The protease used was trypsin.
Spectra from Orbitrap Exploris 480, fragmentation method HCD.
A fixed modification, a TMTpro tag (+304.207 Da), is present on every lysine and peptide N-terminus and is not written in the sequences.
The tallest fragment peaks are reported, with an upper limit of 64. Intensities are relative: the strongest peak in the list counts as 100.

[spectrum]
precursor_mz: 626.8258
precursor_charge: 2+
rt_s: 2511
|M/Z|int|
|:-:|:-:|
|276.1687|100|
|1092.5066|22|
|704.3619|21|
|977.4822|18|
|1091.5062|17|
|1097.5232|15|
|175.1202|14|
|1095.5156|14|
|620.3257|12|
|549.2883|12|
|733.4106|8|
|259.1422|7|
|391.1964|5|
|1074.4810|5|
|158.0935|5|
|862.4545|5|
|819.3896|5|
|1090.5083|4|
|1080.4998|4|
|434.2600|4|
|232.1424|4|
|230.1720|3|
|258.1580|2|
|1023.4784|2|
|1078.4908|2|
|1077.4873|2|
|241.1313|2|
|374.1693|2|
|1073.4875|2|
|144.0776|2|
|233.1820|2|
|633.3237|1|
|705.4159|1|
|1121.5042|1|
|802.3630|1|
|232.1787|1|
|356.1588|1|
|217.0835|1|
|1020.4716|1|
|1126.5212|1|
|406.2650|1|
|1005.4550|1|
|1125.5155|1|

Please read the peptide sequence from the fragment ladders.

For the precursor at m/z 626.8258 in charge state 2+, the neutral mass is 1251.637 Da.

In the y series, reading runs from the C-terminus and begins at water plus a proton (19.018):
y1 175.1202: +156.1024 = R
y2 276.1687: +101.0485 = T
y3 391.1964: +115.0277 = D
y5 633.3237: +242.1273 = maybe E + L/I; order not shown
y6 704.3619: +71.0382 = A
y7 819.3896: +115.0277 = D
The whole peptide (MH+) lies 433.25 above the last y ion, matching E with the terminal +304.21

The b ladder begins at 1.007 (a proton) and is read from the N-terminus:
b1 434.2600: +433.2527 = E with the terminal +304.21
b2 549.2883: +115.0283 = D
b3 620.3257: +71.0374 = A
b4 733.4106: +113.0849 = L/I
b5 862.4545: +129.0439 = E
b6 977.4822: +115.0277 = D
What is left from the last b ion to MH+ less water: 257.15 = maybe R + T; order not shown

With a calculated mass of 1251.627 Da, EDALEDTR is the matched peptide. Note that the steps do not separate L from I.

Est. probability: 99%
Explained peaks: [(158.0935, "y1-NH3"), (175.1202, "y1"), (217.0835, "internal DT"), (258.1580, "y2-H2O"), (259.1422, "y2-NH3"), (276.1687, "y2"), (374.1693, "y3-NH3"), (391.1964, "y3"), (406.2650, "a1"), (434.2600, "b1"), (549.2883, "b2"), (620.3257, "b3"), (633.3237, "y5"), (704.3619, "y6"), (705.4159, "a4"), (733.4106, "b4"), (802.3630, "y7-NH3"), (819.3896, "y7"), (862.4545, "b5"), (977.4822, "b6")]